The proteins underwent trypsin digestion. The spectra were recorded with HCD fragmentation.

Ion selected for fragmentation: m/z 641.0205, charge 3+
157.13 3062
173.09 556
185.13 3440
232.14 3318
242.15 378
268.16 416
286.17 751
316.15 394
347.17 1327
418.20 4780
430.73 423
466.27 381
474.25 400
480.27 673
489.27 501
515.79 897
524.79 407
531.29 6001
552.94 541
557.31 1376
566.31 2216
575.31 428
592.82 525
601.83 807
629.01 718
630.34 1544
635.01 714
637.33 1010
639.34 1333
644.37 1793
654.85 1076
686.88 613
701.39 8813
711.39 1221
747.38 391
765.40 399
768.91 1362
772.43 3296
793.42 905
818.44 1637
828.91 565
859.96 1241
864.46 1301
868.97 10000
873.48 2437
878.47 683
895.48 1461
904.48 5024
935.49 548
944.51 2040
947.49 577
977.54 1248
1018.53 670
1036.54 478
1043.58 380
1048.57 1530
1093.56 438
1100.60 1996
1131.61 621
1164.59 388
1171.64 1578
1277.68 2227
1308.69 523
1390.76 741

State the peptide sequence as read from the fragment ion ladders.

The precursor ion at m/z 641.0205 carries charge 3+, so its neutral mass is 1920.040 Da.

From the C-terminus, the y series, with water plus one proton (19.018) as its origin:
y2 232.14: +213.12 = possibly G + R, or N + V (order not shown)
y3 347.17: +115.03 = D
y4 418.20: +71.03 = A
y5 531.29: +113.09 = L/I
y6 644.37: +113.08 = L/I
y7 701.39: +57.02 = G
y8 772.43: +71.04 = A
y9 873.48: +101.05 = T
y10 944.51: +71.03 = A
y11 1043.58: +99.07 = V
y12 1100.60: +57.02 = G
y13 1171.64: +71.04 = A
y14 1308.69: +137.05 = H
Interval from the last y ion to the full peptide (MH+): 612.36 = a stretch of undetermined residues

b series (read from the N-terminus; start 1.007, a proton):
b2 185.13: +184.12 = possibly A + L/I (order not shown)
b3 286.17: +101.04 = T
b ion 878.47: +592.30 = a stretch of undetermined residues
b ion 977.54: +99.07 = V
b ion 1048.57: +71.03 = A
b ion 1277.68: +229.11 = possibly Q + T (order not shown)
b ion 1390.76: +113.08 = L/I

Given the precursor mass, the b ion at 286.17 and the y ion at 1308.69 break bonds that are 327.19 apart: a stretch of undetermined residues

From these steps alone: (184.12 Da)T(327.19 Da)HAGVATAGLLAD(213.12 Da). Read L as L or I.

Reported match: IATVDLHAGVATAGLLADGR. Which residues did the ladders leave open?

184.12 Da is IA, whose residues add up to 184.121.
327.19 Da is VDL, whose residues add up to 327.179.
213.12 Da is GR, whose residues add up to 213.123.
Calculated mass 1920.043 Da; observed 1920.040 Da.

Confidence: 99%
Assignments:
ion	m/z
y2	232.14
y3	347.17
y4	418.20
y5	531.29
y6	644.37
y7	701.39
y8	772.43
y9	873.48
y10	944.51
y11	1043.58
y12	1100.60
y13	1171.64
y14	1308.69
y14++	654.85
y15++	711.39
y16++	768.91
y17++	818.44
y18++	868.97
y19++	904.48
b2	185.13
b3	286.17
b9	878.47
b10	977.54
b10++	489.27
b11	1048.57
b11++	524.79
b12++	575.31
b14	1277.68
b14++	639.34
b15	1390.76
y18-H2O++	859.96
y19-H2O++	895.48
b3-H2O	268.16
b9-H2O++	430.73
b10-H2O++	480.27
b11-H2O++	515.79
b12-H2O	1131.61
b12-H2O++	566.31
b13-H2O++	601.83
b14-H2O++	630.34
b15-H2O++	686.88
a2	157.13
parent-H2O+++	635.01
AT internal	173.09
AGL internal	242.15
TVD internal	316.15